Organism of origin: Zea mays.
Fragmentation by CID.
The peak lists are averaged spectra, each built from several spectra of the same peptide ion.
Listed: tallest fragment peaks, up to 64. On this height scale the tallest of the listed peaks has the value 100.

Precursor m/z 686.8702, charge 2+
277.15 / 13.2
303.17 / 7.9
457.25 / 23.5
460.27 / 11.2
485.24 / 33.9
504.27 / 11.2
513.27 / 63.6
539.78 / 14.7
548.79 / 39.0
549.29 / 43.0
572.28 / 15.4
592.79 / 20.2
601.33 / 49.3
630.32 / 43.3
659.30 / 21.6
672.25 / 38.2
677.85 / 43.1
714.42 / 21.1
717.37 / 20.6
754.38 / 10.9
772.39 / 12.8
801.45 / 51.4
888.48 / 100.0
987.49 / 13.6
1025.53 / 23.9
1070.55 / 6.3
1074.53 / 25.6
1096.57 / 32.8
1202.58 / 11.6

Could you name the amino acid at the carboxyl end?
The residue is arginine (R).

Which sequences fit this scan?
IYAHSSIGQLQR [very high]

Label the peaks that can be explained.
y8 at 888.48 | y9++ at 513.27 | y7 at 801.45 | y5 at 601.33 | y11++ at 630.32 | prec-H2O++ at 677.85 | y10++ isotope at 549.29 | y10++ at 548.79 | b4 at 485.24 | y10 at 1096.57 | y9 at 1025.53 | a4 at 457.25 | b6 at 659.30 | y6 at 714.42 | b5 at 572.28 | y10-H2O++ at 539.78 | b2 at 277.15 | b7 at 772.39 | y9-H2O++ at 504.27 | b7-H2O at 754.38 | y2 at 303.17 | b10 at 1070.55

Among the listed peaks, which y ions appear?
y2, y5, y6, y7, y8, y9, y10 and y11.